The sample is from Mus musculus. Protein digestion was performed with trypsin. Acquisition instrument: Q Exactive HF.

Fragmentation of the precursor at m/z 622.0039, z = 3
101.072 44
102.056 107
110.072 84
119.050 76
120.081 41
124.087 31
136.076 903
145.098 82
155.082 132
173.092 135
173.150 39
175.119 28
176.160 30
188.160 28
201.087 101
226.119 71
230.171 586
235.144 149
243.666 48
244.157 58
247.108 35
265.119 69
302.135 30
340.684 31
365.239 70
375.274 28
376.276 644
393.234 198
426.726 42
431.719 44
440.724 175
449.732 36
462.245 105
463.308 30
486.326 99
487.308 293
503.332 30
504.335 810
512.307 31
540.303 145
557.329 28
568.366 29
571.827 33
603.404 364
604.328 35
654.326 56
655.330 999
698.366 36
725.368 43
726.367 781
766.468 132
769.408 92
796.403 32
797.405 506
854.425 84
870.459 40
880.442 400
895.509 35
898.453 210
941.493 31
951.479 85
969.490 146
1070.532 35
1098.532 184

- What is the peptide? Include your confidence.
  1. [TMT6plex]-YFDAATAEYVQK[TMT6plex] (confidence 99%)

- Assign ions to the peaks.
  imm. Q = 101.072; imm. E = 102.056; imm. F = 120.081; imm. Y = 136.076; internal AT-CO = 145.098; internal AT-H2O = 155.082; internal AT = 173.092; internal AE = 201.087; tag ion = 230.171; y2-NH3 2+ = 244.157; internal TAE = 302.135; a1 = 365.239; y1 = 376.276; b1 = 393.234; y2-H2O = 486.326; y2-NH3 = 487.308; y2 = 504.335; a2 = 512.307; b2 = 540.303; y3 = 603.404; b3 = 655.330; b4 = 726.367; y4 = 766.468; a5 = 769.408; b5 = 797.405; a6 = 870.459; b6-H2O = 880.442; y5 = 895.509; b6 = 898.453; a7 = 941.493; b7-H2O = 951.479; b7 = 969.490; a8 = 1070.532; b8 = 1098.532

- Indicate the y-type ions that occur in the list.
  y1, y2, y3, y4 and y5.